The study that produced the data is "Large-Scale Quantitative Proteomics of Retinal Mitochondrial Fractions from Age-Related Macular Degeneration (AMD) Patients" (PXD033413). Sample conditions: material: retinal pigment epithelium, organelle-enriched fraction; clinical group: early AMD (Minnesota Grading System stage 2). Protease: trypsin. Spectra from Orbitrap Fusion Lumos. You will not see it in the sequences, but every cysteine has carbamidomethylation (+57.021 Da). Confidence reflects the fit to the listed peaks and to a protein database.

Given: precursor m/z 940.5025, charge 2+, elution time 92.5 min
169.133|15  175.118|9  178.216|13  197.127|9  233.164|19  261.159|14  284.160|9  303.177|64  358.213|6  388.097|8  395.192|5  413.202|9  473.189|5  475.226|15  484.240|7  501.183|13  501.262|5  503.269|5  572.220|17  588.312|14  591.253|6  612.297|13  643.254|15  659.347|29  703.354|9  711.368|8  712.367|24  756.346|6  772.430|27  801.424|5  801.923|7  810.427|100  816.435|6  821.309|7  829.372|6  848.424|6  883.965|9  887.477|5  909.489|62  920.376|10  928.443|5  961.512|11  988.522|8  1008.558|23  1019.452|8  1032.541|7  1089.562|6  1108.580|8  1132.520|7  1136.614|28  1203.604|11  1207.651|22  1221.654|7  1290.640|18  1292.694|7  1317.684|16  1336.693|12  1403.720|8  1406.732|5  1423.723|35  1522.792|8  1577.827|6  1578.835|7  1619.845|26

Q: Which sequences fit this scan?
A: LFPVSEAQVHLALGDQR (prob. 99%)

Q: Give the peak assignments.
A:
  169.133 internal PV-CO
  175.118 y1
  197.127 internal PV
  233.164 a2
  261.159 b2
  284.160 internal PVS
  303.177 y2
  358.213 b3
  413.202 internal PVSE
  475.226 y4
  484.240 internal PVSEA
  588.312 y5
  612.297 internal PVSEAQ
  659.347 y6
  703.354 y13-H2O^2+
  712.367 y13^2+
  772.430 y7
  801.424 y15-H2O^2+
  801.923 y15-H2O^2+ isotope
  810.427 y15^2+
  883.965 y16^2+
  909.489 y8
  1008.558 y9
  1108.580 b10
  1136.614 y10
  1207.651 y11
  1221.654 b11
  1292.694 b12
  1336.693 y12
  1423.723 y13
  1522.792 y14
  1577.827 b15
  1578.835 b15 isotope
  1619.845 y15

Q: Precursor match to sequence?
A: A theoretical m/z of 940.5049 puts the error at -2.5 ppm.

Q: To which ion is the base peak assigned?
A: Ion y15^2+ is the peak at m/z 810.427: the last 15 residues (PVSEAQVHLALGDQR), charge 2+.